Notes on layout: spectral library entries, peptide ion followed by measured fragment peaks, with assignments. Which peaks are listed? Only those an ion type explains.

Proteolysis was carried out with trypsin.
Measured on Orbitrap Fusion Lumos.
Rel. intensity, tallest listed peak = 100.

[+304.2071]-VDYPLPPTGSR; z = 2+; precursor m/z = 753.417
```text
> 987.523,100 "y9"
> 519.309,39 "b2"
> 824.460,26 "y8"
> 614.324,25 "y6"
> 597.297,25 "y6-NH3"
> 892.508,21 "b5"
> 682.372,19 "b3"
> 1102.549,16 "y10"
> 404.283,11 "b1"
> 376.287,8 "a1"
> 779.426,7 "b4"
> 305.214,5 "whole tag"
> 175.118,5 "y1"
> 864.515,5 "a5"
> 654.376,5 "a3"
> 744.411,5 "precursor-H2O²⁺"
> 970.499,4 "y9-NH3"
> 969.513,4 "y9-H2O"
> 517.271,3 "y5"
> 807.439,2 "y8-NH3"
> 319.171,2 "y3"
> 440.212,2 "internal PPTGS"
> 727.408,2 "y7"
> 500.245,2 "y5-NH3"
> 1085.520,2 "y10-NH3"
> 353.180,2 "internal PPTG"
> 596.313,1 "y6-H2O"
> 296.159,1 "internal PPT"
> 420.218,1 "y4"
```
Confidence in the match: confident, 99%